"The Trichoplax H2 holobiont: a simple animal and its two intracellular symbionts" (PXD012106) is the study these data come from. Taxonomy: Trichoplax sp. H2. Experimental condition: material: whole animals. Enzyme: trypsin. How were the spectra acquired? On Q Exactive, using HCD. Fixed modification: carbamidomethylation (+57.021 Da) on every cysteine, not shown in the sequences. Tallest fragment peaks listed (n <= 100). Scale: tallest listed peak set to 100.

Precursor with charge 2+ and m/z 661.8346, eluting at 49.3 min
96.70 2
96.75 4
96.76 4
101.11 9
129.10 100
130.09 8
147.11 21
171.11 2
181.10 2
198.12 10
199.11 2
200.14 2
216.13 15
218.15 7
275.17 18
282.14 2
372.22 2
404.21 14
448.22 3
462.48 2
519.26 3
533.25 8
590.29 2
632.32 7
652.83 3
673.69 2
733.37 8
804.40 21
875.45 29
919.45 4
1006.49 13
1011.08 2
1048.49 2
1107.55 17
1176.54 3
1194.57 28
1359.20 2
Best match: KSTMAATVEEGAK, near certain, 99%
PTMs: none
Chemical formula: C54H95N15O21S
Calculated monoisotopic mass: 1321.6548 Da
Intensity explained: 93%
Bonds covered: 12 of 12
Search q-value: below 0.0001
Source protein: Uncharacterized protein (TRIADDRAFT_64030, B3S004)
Residues: 58-70
Residues whose order the peaks leave open: none
Peak labels: y_1-H2O (129.10); y_9 (875.45); y_12 (1194.57); y_8 (804.40); y_1 (147.11); y_3 (275.17); y_11 (1107.55); b_2 (216.13); y_4 (404.21); y_10 (1006.49); b_2-H2O (198.12); a_1 (101.11); y_1-NH3 (130.09); y_5 (533.25); y_7 (733.37); y_2 (218.15); y_6 (632.32); b_9 (919.45); prec-H2O++ (652.83); b_4 (448.22); b_5 (519.26); b_12 (1176.54); b_10 (1048.49); b_2-NH3 (199.11); b_6 (590.29); y_2-H2O (200.14)